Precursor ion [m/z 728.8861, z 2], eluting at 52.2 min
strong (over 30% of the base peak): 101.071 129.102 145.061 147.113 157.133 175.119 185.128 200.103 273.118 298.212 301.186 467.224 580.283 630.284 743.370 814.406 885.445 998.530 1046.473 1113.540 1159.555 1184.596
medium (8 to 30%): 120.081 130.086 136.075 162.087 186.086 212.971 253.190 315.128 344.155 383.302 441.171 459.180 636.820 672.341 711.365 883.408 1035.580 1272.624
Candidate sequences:
1. IAIIYDSPVTNTK with a sodium ion in place of a proton (+21.982 Da) (unlocalised) (confidence 0.90)
Protein: Acyl-CoA synthetase short-chain family member 3, mitochondrial (ACSS3, A7MB45) | Neutral mass: 1455.758 Da
Interpreted peaks: y1-H2O (129.102), y1-NH3 (130.086), Imm-Y (136.075), y1 (147.113), a2 (157.133), b2 (185.128), b3 (298.212), y10²⁺ (580.283), y11²⁺ (636.820), y12²⁺ (672.341), b6 (711.365), y8 (883.408), y9 (1046.473), y10 (1159.555), y11 (1272.624)

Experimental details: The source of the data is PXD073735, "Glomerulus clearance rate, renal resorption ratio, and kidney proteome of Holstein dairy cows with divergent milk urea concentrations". Taxonomy: Bos taurus. Experimental condition: strain: German Holstein; material: kidney cortex and medulla; medium: total mixed ration, 15% crude protein. Enzyme used for proteolysis: trypsin. Spectra from Q Exactive HF.